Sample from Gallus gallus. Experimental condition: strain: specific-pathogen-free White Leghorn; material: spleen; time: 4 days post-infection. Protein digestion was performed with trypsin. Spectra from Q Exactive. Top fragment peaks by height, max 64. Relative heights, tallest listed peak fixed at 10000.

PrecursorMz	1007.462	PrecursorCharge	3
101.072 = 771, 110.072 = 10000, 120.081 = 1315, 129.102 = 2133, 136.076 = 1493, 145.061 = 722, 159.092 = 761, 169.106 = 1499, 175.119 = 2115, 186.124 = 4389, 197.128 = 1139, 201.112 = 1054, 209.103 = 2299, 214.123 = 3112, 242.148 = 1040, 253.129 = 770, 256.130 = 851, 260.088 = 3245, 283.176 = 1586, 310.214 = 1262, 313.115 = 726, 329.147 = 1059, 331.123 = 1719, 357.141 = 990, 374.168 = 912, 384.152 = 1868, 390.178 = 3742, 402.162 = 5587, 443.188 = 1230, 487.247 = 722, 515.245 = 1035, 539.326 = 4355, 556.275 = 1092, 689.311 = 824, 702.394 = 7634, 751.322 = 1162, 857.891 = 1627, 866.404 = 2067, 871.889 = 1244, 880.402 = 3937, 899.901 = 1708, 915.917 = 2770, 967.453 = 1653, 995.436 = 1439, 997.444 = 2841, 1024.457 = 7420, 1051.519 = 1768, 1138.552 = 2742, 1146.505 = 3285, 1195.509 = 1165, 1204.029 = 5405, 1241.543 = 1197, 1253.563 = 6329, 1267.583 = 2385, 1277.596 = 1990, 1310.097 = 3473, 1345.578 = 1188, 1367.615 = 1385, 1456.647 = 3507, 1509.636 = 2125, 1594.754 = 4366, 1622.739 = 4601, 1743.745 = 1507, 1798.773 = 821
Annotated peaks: F immonium 120.08, Y immonium 136.08, b2 145.06, y1 175.12, internal GK 186.12, b3 260.09, internal PGK 283.18, b4-H2O 313.12, b4 331.12, a5 374.17, b5-H2O 384.15, b5 402.16, a6 487.25, b6 515.25, y5 539.33, y6 702.39, b8 751.32, a10 967.45, b10 995.44, y9 1051.52, y10 1138.55, y21-NH3++ 1195.51, y21++ 1204.03, b23++ 1241.54, y22++ 1253.56, y11 1267.58, b13 1277.60, y23++ 1310.10, y15 1743.75
Candidate peptides:
* SGDAAIVDMIPGKPMC[Methylthio]VESFSDYPPLGR and a sodium ion in place of a proton (+21.982 Da), position not fixed by the fragments 90%